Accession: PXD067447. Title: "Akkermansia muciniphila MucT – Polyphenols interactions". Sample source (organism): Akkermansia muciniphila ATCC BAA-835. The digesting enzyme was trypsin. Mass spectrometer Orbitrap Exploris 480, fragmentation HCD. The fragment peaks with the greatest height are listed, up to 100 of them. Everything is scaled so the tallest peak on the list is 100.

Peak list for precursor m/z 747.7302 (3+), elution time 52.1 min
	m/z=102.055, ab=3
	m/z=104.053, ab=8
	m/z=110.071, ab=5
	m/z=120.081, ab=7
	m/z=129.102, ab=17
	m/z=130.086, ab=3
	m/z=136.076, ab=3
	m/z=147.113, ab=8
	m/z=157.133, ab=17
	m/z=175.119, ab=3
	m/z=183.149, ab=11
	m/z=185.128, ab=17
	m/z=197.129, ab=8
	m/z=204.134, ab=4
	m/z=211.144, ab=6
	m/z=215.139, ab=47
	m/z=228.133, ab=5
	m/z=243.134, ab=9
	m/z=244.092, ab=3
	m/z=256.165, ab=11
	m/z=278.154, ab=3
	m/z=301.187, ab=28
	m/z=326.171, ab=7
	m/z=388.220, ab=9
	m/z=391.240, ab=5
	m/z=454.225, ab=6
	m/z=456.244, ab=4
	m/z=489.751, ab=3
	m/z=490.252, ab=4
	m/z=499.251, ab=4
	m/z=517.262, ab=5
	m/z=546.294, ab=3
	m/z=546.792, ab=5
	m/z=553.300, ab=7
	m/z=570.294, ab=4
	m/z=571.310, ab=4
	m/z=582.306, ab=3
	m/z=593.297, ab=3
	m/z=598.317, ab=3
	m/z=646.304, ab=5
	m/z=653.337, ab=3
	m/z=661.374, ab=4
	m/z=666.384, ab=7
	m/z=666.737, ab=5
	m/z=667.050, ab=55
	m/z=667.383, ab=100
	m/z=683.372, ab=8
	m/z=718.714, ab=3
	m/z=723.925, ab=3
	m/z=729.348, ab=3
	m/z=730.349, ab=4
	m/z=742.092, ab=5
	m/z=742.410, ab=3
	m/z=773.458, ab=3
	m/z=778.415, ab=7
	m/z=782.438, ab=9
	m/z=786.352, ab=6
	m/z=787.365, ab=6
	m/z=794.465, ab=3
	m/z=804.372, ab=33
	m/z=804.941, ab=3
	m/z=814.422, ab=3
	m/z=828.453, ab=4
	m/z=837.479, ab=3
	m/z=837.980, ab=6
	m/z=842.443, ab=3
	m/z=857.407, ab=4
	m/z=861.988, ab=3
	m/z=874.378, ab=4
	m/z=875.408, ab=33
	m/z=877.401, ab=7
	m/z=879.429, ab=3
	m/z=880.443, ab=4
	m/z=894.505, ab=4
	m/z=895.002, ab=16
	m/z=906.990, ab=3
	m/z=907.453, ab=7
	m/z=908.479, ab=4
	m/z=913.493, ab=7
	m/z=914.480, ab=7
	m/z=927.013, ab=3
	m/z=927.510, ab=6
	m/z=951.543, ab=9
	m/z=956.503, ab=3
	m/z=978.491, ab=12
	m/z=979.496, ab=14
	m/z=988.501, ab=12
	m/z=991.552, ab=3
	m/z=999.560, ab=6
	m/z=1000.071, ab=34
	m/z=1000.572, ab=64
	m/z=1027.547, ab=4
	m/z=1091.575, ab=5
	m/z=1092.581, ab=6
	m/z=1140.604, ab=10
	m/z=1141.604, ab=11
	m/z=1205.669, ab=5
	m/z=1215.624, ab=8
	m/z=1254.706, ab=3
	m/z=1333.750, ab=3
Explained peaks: 147.11 y1 | 204.13 y2 | 301.19 y3 | 388.22 y4 | 517.26 y5 | 646.30 y6 | 804.37 y8 | 875.41 y9 | 988.50 y10 | 1215.62 y13 | 185.13 b2 | 256.17 b3 | 570.29 b7 | 683.37 b8 | 782.44 b9 | 913.49 b10 | 1140.60 b13 | 129.10 y1-18 | 130.09 y1-17 | 499.25 y5-18 | 729.35 y7-18 | 786.35 y8-18 | 857.41 y9-18 | 157.13 a2 | 228.13 internal LGG | 244.09 internal GAD | 102.06 imm. E | 104.05 imm. M | 1141.60 b13 iso1
Candidate peptides: {"ALAAGADLVMLGGLLAGTEESPGK": 0.99}
Elemental formula: C97H165N25O33S; Backbone bonds with an ion: 17 of 23; Protein match: Inosine-5'-monophosphate dehydrogenase (guaB, B2UQ38); Residues: 349-372; Observed mass: 2240.169 Da; Residues the ladder does not order: A1-L2, A4-D7, G17-T18
Probable co-eluting peptide: EIPLDQVLKILAEGKSDLMK, charge 3, m/z 747.43; its peaks: 243.13 b2 | 278.15 y2 | 391.24 y3 | 593.30 y5 | 778.42 y7 | 907.45 y8 | 978.49 y9 | 1091.58 y10